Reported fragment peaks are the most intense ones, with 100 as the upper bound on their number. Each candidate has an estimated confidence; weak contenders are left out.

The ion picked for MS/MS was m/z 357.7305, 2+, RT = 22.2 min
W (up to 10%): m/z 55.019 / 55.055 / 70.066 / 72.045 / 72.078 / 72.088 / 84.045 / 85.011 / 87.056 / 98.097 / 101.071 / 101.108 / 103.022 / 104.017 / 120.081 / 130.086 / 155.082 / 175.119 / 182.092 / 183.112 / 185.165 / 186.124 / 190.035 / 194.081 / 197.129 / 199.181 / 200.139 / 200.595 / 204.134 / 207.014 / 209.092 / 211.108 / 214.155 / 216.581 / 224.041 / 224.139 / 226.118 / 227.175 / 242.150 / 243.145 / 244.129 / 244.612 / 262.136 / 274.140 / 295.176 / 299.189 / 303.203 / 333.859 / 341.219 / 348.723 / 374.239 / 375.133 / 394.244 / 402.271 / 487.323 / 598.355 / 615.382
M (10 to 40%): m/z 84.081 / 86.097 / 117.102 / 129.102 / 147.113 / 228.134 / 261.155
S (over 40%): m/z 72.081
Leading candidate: AGVLVQK, probability 40% or QALVVGK, probability 35%
More than one sequence is compatible with the scan.
Measured neutral mass: 713.446 Da
Interpreted peaks for the leading candidate: imm(V) at 72.081, imm(Q-NH3) at 84.045, imm(K-NH3) at 84.081, imm(L/I) at 86.097, a2+ at 101.071, imm(K) at 101.108, y1-H2O+ at 129.102, y1-NH3+ at 130.086, y1+ at 147.113, a3+ at 200.139, b3+ at 228.134, b4+ at 341.219, precursor-H2O++ at 348.723, y3+ at 374.239, y4+ at 487.323

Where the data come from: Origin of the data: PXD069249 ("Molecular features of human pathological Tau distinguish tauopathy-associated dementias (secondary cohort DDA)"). The biological source of the sample is Homo sapiens. Brain homogenised, sarkosyl-insoluble fraction isolated, FASP digestion with trypsin, C18 desalting; nanoLC (120 min gradient, C18) on Q Exactive, label-free DDA with HCD. The protease here was trypsin. MS2 spectra: HCD, acquired on Q Exactive HF.